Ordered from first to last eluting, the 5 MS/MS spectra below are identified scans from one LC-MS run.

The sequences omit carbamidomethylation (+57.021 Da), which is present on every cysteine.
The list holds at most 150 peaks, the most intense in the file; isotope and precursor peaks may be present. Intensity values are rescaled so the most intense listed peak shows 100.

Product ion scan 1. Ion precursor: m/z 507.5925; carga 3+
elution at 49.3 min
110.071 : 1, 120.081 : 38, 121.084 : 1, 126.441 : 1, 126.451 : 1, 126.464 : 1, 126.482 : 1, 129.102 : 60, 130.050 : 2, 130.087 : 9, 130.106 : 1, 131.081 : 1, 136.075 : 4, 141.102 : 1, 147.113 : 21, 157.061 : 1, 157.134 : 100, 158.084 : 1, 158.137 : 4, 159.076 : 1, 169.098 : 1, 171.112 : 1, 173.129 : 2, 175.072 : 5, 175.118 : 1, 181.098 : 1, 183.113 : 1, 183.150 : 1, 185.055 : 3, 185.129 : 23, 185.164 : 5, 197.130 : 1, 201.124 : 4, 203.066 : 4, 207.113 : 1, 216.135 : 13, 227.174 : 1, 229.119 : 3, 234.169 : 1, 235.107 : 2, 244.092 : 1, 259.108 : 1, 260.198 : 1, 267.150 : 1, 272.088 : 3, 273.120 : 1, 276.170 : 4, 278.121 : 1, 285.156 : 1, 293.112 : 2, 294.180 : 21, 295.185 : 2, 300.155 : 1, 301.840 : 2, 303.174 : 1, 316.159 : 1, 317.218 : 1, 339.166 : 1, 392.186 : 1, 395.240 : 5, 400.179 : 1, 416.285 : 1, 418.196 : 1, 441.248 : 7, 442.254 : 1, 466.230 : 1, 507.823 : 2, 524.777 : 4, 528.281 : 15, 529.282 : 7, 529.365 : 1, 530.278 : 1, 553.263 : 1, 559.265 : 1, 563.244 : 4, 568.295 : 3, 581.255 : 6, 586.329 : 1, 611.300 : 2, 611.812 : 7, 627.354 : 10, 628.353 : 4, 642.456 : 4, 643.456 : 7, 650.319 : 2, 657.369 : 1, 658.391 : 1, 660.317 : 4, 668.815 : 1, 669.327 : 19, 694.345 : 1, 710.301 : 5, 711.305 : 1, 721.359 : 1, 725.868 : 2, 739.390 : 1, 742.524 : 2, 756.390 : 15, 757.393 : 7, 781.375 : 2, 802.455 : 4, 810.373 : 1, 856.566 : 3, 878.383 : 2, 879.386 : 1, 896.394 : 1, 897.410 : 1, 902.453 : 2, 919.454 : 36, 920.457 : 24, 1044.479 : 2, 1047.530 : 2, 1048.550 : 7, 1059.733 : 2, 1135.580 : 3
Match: ALDSSKYEVSFFK
Confidence in the match: 0.99
Chemical formula: C71H105N15O22; Error: -0.1 ppm; Backbone bonds with an ion: 9 of 12; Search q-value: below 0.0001
Fragment annotation: 157.134 is a2 | 129.102 is y1-H2O | 120.081 is imm F | 919.454 is y7 | 920.457 is y7 isotope | 185.129 is b2 | 147.113 is y1 | 294.180 is y2 | 528.281 is y4 | 756.390 is y6 | 216.135 is internal-SK | 627.354 is y5 | 130.087 is y1-NH3 | 529.282 is y4 isotope | 441.248 is y3 | 757.393 is y6 isotope | 175.072 is internal-SS | 203.066 is internal-DS | 136.075 is imm Y | 660.317 is y11-NH3^2+ | 201.124 is internal-LD-CO | 276.170 is y2-H2O | 158.137 is a2 isotope | 628.353 is y5 isotope | 229.119 is internal-LD | 185.055 is internal-DS-H2O | 611.300 is y10^2+ | 293.112 is internal-YE | 295.185 is y2 isotope | 235.107 is internal-SF | 668.815 is y11^2+ | 300.155 is b3 | 466.230 is internal-SSKY | 157.061 is internal-SS-H2O | 130.106 is y1-H2O isotope | 207.113 is internal-SF-CO | 442.254 is y3 isotope | 121.084 is imm F isotope

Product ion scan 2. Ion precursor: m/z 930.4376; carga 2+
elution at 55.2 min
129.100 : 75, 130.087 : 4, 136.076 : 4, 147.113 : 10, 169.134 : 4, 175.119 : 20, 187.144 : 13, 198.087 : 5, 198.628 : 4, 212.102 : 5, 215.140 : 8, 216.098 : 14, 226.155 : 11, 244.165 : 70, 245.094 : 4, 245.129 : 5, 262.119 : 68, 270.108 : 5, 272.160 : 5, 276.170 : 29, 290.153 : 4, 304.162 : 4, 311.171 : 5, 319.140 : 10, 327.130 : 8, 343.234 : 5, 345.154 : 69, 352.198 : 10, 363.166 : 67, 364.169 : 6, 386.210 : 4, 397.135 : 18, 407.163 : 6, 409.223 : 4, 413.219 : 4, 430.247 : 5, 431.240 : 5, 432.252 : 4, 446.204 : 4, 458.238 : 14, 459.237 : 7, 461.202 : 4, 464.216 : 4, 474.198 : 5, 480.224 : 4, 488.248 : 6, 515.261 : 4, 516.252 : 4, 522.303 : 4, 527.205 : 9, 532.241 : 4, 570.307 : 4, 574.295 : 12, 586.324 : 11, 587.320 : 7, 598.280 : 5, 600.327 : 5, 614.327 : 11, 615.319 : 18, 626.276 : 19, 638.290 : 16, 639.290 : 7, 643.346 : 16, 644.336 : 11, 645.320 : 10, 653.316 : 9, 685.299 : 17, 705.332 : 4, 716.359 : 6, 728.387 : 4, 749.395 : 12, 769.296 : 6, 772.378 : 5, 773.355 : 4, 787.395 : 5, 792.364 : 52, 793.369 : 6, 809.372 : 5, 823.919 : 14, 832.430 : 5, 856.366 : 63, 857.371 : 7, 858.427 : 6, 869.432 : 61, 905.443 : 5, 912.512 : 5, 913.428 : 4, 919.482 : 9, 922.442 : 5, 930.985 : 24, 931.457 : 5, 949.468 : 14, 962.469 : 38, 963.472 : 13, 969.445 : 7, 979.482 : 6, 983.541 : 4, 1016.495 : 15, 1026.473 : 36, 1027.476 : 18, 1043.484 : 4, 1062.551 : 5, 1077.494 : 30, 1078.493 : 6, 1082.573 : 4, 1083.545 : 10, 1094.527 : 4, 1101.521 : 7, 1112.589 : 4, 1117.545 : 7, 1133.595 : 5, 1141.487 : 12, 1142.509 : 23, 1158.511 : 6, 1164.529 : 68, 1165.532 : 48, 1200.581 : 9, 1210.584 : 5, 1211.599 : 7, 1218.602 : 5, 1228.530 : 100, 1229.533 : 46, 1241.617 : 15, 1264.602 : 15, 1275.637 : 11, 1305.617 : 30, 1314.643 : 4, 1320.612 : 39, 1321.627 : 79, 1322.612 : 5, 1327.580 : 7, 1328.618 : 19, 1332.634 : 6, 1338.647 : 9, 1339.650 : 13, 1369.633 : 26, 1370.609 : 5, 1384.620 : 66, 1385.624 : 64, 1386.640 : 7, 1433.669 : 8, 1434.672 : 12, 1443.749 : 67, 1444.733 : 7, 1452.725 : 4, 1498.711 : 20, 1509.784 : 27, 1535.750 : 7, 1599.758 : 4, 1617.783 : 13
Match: FNTIGVSDGISMGTTGM[Oxidation]R
Confidence in the match: 0.95
Chemical formula: C76H126N22O28S2; Error: +2.9 ppm; Backbone bonds with an ion: 11 of 17; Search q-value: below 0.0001
Fragment annotation: 1228.530 is y12 | 345.154 is b3-H2O | 1164.529 is y12-CH4SO | 262.119 is b2 | 363.166 is b3 | 1384.620 is y14 | 1385.624 is y14 isotope | 856.366 is y8 | 792.364 is y8-CH4SO | 1165.532 is y12-CH4SO isotope | 1229.533 is y12 isotope | 1320.612 is y14-CH4SO | 962.469 is y10-CH4SO | 1026.473 is y10 | 1077.494 is y11-CH4SO | 175.119 is y1 | 615.319 is b6-NH3 | 1027.476 is y10 isotope | 638.290 is y6 | 458.238 is b4-H2O | 963.472 is y10-CH4SO isotope | 1141.487 is y11 | 574.295 is y6-CH4SO | 614.327 is b6-H2O | 639.290 is y6 isotope | 969.445 is y9 | 857.371 is y8 isotope | 459.237 is b4-H2O isotope | 793.369 is y8-CH4SO isotope | 1078.493 is y11-CH4SO isotope | 364.169 is b3 isotope | 272.160 is internal-TIG | 480.224 is y4 | 515.261 is b5-H2O | 245.094 is b2-NH3 | 705.332 is y7-CH4SO
Looks chimeric with: AAFKPAYEAIAAAGDAVPK (2+, m/z 931.00): 147.113 is y1 | 244.165 is y2 | 343.234 is y3 | 749.395 is b7 | 912.512 is y10 | 1112.589 is y12 | 1133.595 is b11 | 1443.749 is y15

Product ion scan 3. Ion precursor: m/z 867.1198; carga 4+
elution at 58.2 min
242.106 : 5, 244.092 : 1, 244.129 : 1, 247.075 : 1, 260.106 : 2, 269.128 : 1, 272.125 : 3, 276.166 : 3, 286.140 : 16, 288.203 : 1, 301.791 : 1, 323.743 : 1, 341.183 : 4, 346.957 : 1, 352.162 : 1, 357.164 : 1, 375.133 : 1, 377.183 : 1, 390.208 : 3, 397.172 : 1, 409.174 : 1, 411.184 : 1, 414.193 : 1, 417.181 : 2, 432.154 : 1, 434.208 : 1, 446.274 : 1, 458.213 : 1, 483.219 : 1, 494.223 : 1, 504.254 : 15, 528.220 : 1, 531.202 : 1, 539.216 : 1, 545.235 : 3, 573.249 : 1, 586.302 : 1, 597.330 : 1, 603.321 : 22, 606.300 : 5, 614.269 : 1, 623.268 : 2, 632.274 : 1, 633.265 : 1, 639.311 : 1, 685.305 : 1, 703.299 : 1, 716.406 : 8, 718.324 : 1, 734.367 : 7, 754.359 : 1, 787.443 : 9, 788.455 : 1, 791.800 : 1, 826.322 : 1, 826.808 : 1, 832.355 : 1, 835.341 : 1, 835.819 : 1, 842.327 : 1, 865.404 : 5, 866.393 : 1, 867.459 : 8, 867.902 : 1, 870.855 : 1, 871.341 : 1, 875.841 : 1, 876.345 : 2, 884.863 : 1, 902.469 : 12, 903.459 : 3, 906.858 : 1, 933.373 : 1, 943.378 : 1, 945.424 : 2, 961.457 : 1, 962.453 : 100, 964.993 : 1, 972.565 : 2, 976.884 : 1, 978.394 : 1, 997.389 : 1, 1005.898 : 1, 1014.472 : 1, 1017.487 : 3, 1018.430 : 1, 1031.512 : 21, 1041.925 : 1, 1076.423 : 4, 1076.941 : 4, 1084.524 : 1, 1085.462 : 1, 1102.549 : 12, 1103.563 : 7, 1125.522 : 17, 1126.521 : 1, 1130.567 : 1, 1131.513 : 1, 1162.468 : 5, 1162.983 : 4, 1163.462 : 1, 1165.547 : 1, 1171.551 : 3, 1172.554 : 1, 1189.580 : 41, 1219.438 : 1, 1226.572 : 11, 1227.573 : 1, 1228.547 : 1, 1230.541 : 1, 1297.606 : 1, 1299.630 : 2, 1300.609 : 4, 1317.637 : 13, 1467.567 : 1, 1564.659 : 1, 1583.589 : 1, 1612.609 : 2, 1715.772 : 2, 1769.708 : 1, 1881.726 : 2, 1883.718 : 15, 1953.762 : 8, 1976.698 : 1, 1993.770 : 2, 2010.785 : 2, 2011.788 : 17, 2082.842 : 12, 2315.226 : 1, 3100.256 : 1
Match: [Acetyl]-SAANDDAQHEHTFDSVDAGASATYPMQCSALR
Confidence in the match: 0.90
Chemical formula: C142H213N43O55S2; Error: -3.8 ppm; Backbone bonds with an ion: 12 of 31; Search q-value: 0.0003
Fragment annotation: 962.453 is y8 | 1125.522 is y9 | 286.140 is internal-VDA | 1226.572 is y10 | 1953.762 is b18 | 734.367 is y6 | 1162.468 is b23-NH3^2+ | 606.300 is y5 | 865.404 is y7 | 1076.423 is b21-NH3^2+ | 272.125 is b3 | 945.424 is y8-NH3 | 2010.785 is b19 | 1993.770 is b19-NH3 | 826.322 is b15-NH3^2+ | 1297.606 is y11 | 288.203 is y2 | 933.373 is b17-NH3^2+ | 244.129 is a3 | 446.274 is y4 | 835.341 is b24^3+ | 244.092 is internal-DAG | 875.841 is b16-NH3^2+ | 1227.573 is y10 isotope | 1126.521 is y9 isotope | 997.389 is b19-NH3^2+ | 1005.898 is b19^2+

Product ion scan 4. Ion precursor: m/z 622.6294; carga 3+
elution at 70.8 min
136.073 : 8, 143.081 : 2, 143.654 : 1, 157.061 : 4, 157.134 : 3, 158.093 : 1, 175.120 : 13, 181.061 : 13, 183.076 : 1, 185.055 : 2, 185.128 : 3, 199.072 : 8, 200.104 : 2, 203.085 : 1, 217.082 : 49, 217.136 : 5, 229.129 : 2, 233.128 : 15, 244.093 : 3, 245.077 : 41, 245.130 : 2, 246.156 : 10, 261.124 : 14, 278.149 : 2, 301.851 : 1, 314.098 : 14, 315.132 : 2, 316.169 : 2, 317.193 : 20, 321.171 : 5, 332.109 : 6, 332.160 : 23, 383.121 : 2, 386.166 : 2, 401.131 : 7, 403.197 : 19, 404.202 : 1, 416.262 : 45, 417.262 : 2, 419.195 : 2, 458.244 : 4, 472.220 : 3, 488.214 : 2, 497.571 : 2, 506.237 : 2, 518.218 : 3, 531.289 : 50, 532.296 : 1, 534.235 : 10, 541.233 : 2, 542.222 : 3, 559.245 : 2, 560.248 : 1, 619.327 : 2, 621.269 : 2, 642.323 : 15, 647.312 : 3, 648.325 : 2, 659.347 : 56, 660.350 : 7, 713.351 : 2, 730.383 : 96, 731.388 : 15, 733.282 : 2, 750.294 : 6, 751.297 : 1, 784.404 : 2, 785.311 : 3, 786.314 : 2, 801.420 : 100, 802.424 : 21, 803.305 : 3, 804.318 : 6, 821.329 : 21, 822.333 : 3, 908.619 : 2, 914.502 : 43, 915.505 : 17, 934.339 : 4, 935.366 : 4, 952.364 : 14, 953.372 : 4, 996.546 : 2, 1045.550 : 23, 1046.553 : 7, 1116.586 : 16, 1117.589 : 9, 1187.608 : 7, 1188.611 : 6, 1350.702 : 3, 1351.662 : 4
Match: DESSPYAAMLAAQDVAAR
Confidence in the match: 0.99
Chemical formula: C78H124N22O29S; Error: +2.1 ppm; Backbone bonds with an ion: 13 of 17; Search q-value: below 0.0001
Fragment annotation: 801.420 is y8 | 730.383 is y7 | 659.347 is y6 | 531.289 is y5 | 217.082 is a2 | 416.262 is y4 | 914.502 is y9 | 245.077 is b2 | 1045.550 is y10 | 332.160 is internal-PYA | 821.329 is b8 | 802.424 is y8 isotope | 317.193 is y3 | 403.197 is internal-PYAA | 915.505 is y9 isotope | 1116.586 is y11 | 731.388 is y7 isotope | 642.323 is y6-NH3 | 233.128 is internal-PY-CO | 952.364 is b9 | 261.124 is internal-PY | 314.098 is b3-H2O | 175.120 is y1 | 246.156 is y2 | 534.235 is internal-PYAAM | 1117.589 is y11 isotope | 660.350 is y6 isotope | 401.131 is b4-H2O | 1046.553 is y10 isotope | 332.109 is b3 | 750.294 is b7 | 321.171 is y6-H2O^2+ | 217.136 is internal-ML-CO | 953.372 is b9 isotope | 822.333 is b8 isotope | 185.128 is internal-LA | 244.093 is internal-QD | 157.134 is internal-LA-CO | 200.104 is internal-AQ | 315.132 is internal-AQD | 316.169 is internal-AML | 417.262 is y4 isotope | 143.081 is internal-AA | 245.130 is internal-ML | 713.351 is y7-NH3 | 386.166 is internal-AAQD | 419.195 is internal-SPYA | 229.129 is y2-NH3 | 203.085 is internal-AM | 158.093 is y1-NH3 | 404.202 is internal-PYAA isotope | 532.296 is y5 isotope | 751.297 is b7 isotope

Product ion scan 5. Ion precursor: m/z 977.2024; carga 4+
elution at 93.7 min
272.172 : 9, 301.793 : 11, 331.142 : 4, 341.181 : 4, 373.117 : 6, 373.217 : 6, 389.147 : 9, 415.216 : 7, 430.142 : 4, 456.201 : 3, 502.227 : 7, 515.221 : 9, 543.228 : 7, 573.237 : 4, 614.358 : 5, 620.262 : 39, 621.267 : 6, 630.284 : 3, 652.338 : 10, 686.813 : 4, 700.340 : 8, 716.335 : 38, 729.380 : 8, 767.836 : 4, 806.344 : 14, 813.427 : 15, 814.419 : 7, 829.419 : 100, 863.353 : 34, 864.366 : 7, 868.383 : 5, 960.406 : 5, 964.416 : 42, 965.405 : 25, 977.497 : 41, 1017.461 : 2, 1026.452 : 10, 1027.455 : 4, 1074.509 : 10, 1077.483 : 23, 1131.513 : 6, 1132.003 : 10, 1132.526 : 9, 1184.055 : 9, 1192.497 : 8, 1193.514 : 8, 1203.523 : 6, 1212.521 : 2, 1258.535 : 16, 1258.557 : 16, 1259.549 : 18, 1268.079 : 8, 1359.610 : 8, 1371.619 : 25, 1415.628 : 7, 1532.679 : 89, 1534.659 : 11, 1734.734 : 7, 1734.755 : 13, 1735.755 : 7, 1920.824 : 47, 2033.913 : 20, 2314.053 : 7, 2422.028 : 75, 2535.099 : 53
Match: VM[Oxidation]RPTDIPDCGLLCDLLWSDPDKDITGWSENDR
Confidence in the match: 0.90
Chemical formula: C166H257N45O58S3; Error: +2.5 ppm; Backbone bonds with an ion: 16 of 32; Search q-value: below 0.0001
Fragment annotation: 829.419 is b7 | 1532.679 is y13 | 2422.028 is y20 | 2535.099 is y21 | 1920.824 is y16 | 964.416 is y8 | 977.497 is b9-CH4SO | 620.262 is y5 | 716.335 is b6 | 863.353 is y7 | 1371.619 is b12 | 1077.483 is y9 | 2033.913 is y17 | 1259.549 is y21-NH3^2+ | 1258.557 is b11 | 806.344 is y6 | 1734.755 is y15 | 652.338 is b6-CH4SO | 1026.452 is y26^3+ | 389.147 is internal-LCD | 515.221 is y4-H2O | 1192.497 is y10 | 1268.079 is y21^2+ | 1735.755 is y15 isotope | 502.227 is internal-LLCD | 415.216 is b7^2+ | 1131.513 is y19^2+ | 373.117 is internal-PDC | 621.267 is y5 isotope | 331.142 is internal-CGL | 341.181 is internal-PDK | 1017.461 is y17^2+

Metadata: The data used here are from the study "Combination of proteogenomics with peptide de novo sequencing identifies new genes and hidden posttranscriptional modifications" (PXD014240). The sample comes from Sordaria macrospora. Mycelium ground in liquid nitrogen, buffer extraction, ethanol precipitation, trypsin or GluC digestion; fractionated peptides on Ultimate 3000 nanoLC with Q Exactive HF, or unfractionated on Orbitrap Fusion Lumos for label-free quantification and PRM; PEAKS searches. Recorded for this sample: strain: R19027 (wild type); genotype: wild type; genome: PRJNA391581; material: mycelium; time: 7 days; medium: BMM liquid medium; method: trypsin digestion, pH 8. Digestion: trypsin.